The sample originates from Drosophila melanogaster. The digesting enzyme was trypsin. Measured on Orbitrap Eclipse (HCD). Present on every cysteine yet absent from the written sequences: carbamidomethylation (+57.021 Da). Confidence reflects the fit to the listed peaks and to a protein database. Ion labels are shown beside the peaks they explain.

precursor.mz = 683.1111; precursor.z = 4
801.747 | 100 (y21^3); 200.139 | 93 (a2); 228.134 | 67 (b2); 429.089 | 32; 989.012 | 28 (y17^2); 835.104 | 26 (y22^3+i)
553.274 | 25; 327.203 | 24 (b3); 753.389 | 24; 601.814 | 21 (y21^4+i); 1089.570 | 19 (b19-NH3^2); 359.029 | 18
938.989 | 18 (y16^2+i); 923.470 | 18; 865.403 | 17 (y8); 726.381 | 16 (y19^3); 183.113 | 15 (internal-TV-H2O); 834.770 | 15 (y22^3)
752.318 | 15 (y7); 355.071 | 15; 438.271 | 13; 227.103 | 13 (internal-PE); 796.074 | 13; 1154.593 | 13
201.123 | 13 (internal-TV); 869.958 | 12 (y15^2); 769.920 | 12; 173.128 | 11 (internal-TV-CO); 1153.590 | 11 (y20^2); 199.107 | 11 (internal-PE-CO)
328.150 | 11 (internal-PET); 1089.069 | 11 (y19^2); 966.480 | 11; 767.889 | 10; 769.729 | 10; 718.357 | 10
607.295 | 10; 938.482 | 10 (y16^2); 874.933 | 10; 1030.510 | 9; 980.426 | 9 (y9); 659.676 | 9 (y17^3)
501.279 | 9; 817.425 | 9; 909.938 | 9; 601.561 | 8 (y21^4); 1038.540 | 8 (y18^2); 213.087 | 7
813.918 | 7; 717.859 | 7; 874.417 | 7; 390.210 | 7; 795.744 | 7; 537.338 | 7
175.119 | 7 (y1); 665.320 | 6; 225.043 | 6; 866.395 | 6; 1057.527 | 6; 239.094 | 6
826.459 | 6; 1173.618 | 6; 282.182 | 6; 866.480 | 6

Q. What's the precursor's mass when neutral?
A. 2728.415 Da, the result of (m/z minus 1.00728) times 4.

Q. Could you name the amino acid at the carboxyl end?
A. Arginine, R.

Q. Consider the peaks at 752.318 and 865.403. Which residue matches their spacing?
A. Observed difference: 113.085. Matching residue: leucine or isoleucine (L/I). Residue mass: 113.084.

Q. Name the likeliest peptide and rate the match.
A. NIVPETVTHLFRITKDIGCAMTGR
Assignment confidence: 99%